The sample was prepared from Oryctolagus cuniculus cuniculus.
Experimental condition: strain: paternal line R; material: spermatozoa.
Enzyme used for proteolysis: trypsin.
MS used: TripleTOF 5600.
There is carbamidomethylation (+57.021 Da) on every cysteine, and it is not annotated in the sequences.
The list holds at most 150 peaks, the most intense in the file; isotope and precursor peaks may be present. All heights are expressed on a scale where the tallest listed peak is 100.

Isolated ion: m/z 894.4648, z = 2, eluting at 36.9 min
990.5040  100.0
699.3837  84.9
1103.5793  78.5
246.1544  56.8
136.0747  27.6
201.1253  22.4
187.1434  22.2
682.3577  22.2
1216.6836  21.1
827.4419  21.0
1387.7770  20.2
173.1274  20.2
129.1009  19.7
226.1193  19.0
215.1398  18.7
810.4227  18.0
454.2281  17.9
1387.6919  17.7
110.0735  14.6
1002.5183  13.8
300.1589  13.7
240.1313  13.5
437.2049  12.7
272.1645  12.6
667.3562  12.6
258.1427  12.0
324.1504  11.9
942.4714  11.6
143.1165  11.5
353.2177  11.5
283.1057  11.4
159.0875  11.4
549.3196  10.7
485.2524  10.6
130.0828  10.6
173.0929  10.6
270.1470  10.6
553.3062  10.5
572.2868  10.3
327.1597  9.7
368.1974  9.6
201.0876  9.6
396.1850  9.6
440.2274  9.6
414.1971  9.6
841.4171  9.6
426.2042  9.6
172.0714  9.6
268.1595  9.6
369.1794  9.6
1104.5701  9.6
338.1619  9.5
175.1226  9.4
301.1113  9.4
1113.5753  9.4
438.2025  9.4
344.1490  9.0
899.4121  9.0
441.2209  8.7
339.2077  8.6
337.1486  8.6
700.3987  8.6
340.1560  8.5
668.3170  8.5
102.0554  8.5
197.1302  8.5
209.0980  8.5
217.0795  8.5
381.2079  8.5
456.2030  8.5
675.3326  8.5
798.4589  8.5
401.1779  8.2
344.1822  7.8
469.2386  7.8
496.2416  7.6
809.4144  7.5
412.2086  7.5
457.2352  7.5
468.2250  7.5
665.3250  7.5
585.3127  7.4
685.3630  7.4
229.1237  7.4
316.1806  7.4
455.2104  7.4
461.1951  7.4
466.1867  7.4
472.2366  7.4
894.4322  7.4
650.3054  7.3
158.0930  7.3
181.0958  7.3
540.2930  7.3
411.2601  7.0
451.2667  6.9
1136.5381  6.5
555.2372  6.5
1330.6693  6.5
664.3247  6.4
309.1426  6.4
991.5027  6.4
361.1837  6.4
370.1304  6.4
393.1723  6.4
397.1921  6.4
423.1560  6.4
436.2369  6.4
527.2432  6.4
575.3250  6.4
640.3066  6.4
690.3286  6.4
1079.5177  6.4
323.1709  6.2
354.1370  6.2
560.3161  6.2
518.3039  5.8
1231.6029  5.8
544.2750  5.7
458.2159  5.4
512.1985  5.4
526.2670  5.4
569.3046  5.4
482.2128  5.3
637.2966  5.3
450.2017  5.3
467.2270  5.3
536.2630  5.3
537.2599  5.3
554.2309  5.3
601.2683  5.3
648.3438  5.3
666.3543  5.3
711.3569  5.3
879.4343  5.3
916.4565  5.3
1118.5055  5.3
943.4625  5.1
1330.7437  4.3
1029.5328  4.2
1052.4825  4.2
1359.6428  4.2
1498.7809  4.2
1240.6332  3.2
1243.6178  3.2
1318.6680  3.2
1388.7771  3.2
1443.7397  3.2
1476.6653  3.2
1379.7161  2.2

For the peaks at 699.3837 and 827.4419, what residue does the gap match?
Gap 128.0582: glutamine (Q), residue mass 128.0586.

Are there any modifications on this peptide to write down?
Negative.

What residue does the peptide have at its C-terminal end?
Arginine, written R.

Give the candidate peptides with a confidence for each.
1. SLAEGNLLYQPQLDAR: confident

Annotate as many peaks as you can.
imm(E) (102.0554), imm(Y) (136.0747), y1-NH3 (158.0930), a2 (173.1274), y1 (175.1226), b2 (201.1253), y2 (246.1544), b3 (272.1645), internal LDA (300.1589), internal PQL (339.2077), y3 (361.1837), y4-NH3 (457.2352), internal LLYQ (518.3039), b6-NH3 (555.2372), y5-NH3 (585.3127), b7-H2O (667.3562), b7-NH3 (668.3170), y6-NH3 (682.3577), b7 (685.3630), y6 (699.3837), y7-H2O (809.4144), y7-NH3 (810.4227), y7 (827.4419), y8 (990.5040), y8 isotope (991.5027), y9 (1103.5793), y10 (1216.6836), y11 (1330.7437), y13-H2O (1498.7809)

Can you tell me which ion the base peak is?
m/z 990.5040 is assigned as y8, that is, the last 8 residues (YQPQLDAR), charge 1+.

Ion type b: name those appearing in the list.
b2, b3 and b7.